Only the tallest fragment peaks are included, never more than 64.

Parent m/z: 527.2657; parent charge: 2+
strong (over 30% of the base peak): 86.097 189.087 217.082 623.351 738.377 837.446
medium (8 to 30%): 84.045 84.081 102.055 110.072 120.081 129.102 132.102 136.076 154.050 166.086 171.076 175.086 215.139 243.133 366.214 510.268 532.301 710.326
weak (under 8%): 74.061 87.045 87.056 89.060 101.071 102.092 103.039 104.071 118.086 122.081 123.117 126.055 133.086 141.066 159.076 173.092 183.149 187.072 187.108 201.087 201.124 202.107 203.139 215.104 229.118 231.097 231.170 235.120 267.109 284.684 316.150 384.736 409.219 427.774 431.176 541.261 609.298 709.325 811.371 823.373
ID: SEVDLTRSF
Conf.: 99%
Other contenders: none in contention
Modified residues: none | Elemental formula: C45H72N12O17 | Share of listed intensity explained: 62% | Bond coverage: 6 of 8 | From protein: GMP reductase 2 (GMPR2, Q9P2T1) | Species: Homo sapiens | Observed mass: 1052.517 Da | Order not fixed by the main ion series: S1-E2, R7-S8
Fragment ions: 74.06 T immonium, 84.05 E-H2O immonium, 86.10 L/I immonium, 102.06 E immonium, 120.08 F immonium, 166.09 y1, 187.11 VD-CO internal, 189.09 a2, 201.12 EV-CO internal, 215.10 VD internal, 215.14 LT internal, 217.08 b2, 229.12 EV internal, 316.15 b3, 409.22 y3, 431.18 b4, 510.27 y4, 623.35 y5, 738.38 y6, 837.45 y7

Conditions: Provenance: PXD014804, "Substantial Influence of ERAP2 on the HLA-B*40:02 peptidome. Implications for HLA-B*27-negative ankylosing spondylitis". Sampled organism(s): Homo sapiens. Sample conditions: strain: HMy2.C1R transfected with HLA-B*40:02; material: B lymphoblastoid cells; extract: HLA class I-bound peptides (W6/32 immunoaffinity, acid elution). Proteolytic digestion was not part of the sample preparation. Fragmentation by HCD; spectra measured on Q Exactive.